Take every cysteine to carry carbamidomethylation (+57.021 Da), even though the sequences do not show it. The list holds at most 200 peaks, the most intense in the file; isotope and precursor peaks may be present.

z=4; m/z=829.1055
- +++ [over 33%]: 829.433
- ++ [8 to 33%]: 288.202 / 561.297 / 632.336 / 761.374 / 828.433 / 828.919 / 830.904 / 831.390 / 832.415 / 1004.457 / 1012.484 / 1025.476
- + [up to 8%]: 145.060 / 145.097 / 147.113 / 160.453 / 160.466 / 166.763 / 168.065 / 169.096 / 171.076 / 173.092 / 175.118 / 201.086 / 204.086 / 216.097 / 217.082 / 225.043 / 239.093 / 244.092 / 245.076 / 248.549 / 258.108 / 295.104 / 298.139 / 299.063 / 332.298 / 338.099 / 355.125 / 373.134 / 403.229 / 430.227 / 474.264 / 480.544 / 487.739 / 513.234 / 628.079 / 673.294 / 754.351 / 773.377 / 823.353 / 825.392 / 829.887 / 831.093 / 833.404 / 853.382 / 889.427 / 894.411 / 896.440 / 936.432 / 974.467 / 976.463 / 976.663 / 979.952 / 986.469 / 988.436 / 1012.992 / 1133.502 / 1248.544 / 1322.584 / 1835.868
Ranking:
- TAMSTPHVAEPAENEQDEQDEN(+0.98)GAEASADLR (prob. 99%)
Mods: deamidation on N22
Molecular formula: C132H205N39O59S
Calculated mass: 3312.3961 Da
Explained intensity: 49%
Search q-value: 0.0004
Taxon: Homo sapiens
Annotation: y6 632.34 | y7 761.37 | y10 1004.46 | b10 1025.48 | y5 561.30 | y2 288.20 | y8 832.42 | b2 173.09 | y9 889.43 | y4 474.26 | int. EN 244.09 | y3 403.23 | y12 1248.54 | y1 175.12 | a2 145.10 | b8 825.39 | b13 1322.58 | int. ENE 373.13 | y11 1133.50 | int. AEP 298.14 | b9 896.44 | int. ENE-H2O 355.13 | int. AE 201.09 | y10-H2O 986.47 | int. DE 245.08 | int. EN-CO 216.10 | int. EQ 258.11 | b10^2+ 513.23 | int. PA 169.10 | int. DE-CO 217.08

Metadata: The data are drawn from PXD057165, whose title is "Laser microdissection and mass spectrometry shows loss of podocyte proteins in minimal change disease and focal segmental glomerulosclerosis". The material is from Homo sapiens. Conditions of this sample: material: kidney glomeruli (laser-microdissected, FFPE biopsy); clinical group: minimal change disease. Cleavage enzyme: trypsin. Acquired on Q Exactive.